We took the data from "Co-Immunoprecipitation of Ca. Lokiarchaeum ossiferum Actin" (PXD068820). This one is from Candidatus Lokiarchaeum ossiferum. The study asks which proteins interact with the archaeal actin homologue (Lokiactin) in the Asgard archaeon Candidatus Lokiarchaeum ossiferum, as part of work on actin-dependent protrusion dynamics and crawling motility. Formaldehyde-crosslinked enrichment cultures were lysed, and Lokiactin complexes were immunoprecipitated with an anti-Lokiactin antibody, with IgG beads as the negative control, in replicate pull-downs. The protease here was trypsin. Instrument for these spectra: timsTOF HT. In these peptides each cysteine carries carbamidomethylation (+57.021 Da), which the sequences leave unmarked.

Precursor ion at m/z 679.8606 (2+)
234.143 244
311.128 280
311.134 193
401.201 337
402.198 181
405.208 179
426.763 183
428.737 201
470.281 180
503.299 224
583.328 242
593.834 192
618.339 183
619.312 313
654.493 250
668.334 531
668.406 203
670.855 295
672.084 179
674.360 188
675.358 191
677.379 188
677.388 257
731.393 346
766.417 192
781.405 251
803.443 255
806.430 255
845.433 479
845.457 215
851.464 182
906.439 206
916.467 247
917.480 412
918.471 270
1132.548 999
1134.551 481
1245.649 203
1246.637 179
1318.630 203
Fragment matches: internal LSEA = 401.201, parent-H2O^2+ = 670.855, y6 = 731.393, y7 = 845.433, y8 = 916.467, y10 = 1132.548, y11 = 1245.649
Proposed peptide: ILSEANIDINEK
P(correct): 90%
Modified residues: none
Elemental formula: C58H99N15O22
Theoretical neutral mass: 1357.7089 Da
Mass error: -1.7 ppm
Explained intensity: 27%
Backbone bonds with an ion: 5 of 11
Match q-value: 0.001
Source protein: Flavin-dependent thymidylate synthase (thyX, A0ABY6HSG3)
Location: 250-261
Observed mass: 1357.707 Da
Residues the ladder does not order: S3-E4, I7-K12